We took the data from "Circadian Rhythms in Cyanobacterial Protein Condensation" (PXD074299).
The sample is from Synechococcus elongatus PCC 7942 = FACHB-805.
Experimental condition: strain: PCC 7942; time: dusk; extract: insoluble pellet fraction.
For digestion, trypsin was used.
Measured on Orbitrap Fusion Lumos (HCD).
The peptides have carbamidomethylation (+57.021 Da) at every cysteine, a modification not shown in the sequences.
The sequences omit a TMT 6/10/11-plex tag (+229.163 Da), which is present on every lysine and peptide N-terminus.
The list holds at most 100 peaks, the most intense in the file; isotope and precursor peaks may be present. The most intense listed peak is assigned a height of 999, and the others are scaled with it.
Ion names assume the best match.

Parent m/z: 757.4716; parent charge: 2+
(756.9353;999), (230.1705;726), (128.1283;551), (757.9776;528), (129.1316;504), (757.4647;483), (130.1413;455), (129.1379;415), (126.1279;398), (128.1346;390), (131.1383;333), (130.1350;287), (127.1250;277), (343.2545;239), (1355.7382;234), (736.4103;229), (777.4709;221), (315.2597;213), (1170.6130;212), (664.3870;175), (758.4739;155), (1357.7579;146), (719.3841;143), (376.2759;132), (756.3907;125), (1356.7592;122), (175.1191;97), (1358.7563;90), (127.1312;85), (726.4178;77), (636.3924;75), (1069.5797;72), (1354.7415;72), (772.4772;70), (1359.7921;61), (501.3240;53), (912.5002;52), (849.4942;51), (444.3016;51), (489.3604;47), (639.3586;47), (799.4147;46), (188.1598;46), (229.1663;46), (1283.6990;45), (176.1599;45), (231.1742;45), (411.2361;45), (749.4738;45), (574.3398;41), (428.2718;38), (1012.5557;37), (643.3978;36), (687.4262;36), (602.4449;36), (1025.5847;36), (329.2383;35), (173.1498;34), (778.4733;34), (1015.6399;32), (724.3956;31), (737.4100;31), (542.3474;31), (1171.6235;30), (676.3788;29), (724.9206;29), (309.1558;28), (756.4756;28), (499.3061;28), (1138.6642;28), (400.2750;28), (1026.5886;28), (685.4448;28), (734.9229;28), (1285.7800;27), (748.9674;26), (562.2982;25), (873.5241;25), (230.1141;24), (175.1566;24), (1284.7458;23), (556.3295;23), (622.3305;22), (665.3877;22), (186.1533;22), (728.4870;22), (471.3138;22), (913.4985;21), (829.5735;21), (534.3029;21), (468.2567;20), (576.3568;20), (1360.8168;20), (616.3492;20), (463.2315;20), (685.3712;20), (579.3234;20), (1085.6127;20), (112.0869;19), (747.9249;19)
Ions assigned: 376.28 (y1 +K) | 489.36 (y2 +L) | 602.44 (y3 +L) | 829.57 (y5 +NI) | 1015.64 (y7 +GE) | 428.27 (b2 +PT) | 499.31 (b3 +A) | 556.33 (b4 +G) | 685.37 (b5 +E) | 799.41 (b6 +N) | 912.50 (b7 +I) | 1025.58 (b8 +L) | 1138.66 (b9 +L) | 400.28 (a2) | 471.31 (a3) | 757.46 (precursor^2+) | 230.17 (tag ion) | 126.13 (reporter) | 127.13 (reporter) | 127.13 (reporter) | 128.13 (reporter) | 128.13 (reporter) | 129.13 (reporter) | 129.14 (reporter) | 130.14 (reporter) | 130.14 (reporter) | 131.14 (reporter) | 231.17 (tag ion isotope) | 757.98 (precursor^2+ isotope) | 758.47 (precursor^2+ 2nd isotope) | 913.50 (b7 isotope) | 1026.59 (b8 isotope)
Candidate: PTAGENILLK
Probability correct: 0.90
Not ruled out: none in contention
Modifications: only the fixed ones; Elemental formula: C63[13C]8H122N14[15N]2O19; Precursor error: +0.3 ppm; Bond coverage: 8 of 9; Precursor neutral mass: 1512.929 Da; Order taken from the database: P1-T2